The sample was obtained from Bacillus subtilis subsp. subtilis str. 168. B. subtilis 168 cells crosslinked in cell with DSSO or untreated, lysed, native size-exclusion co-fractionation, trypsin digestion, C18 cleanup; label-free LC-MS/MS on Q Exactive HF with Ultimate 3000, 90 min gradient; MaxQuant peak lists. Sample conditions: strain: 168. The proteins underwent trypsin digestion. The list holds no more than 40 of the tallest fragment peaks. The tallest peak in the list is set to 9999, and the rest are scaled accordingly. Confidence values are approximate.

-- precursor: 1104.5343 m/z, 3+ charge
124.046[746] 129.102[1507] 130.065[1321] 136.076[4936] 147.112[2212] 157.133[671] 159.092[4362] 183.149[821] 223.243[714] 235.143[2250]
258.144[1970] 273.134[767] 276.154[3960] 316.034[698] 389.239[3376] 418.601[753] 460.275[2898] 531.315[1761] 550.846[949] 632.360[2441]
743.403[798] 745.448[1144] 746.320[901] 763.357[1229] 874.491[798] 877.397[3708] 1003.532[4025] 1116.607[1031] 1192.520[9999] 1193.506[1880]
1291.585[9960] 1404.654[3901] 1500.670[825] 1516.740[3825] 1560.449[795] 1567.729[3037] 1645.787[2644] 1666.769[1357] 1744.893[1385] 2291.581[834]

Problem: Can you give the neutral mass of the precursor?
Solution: From (m/z − 1.00728) × 3 we get 3310.581 Da.

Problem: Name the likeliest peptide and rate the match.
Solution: QRFEAMNWEVLYVEDGNNIEELTAAIEK, 0.99

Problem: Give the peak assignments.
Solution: 129.10 y1-H2O, 136.08 Imm-Y, 147.11 y1, 159.09 Imm-W, 258.14 y2-H2O, 276.15 y2, 389.24 y3, 460.28 y4, 531.32 y5, 632.36 y6, 745.45 y7, 746.32 b6-NH3, 763.36 b6, 874.49 y8, 877.40 b7, 1003.53 y9, 1116.61 y10, 1192.52 b9, 1291.59 b10, 1404.65 b11, 1516.74 y14, 1567.73 b12, 1645.79 y15

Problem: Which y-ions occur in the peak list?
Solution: y1, y2, y3, y4, y5, y6, y7, y8, y9, y10, y14 and y15.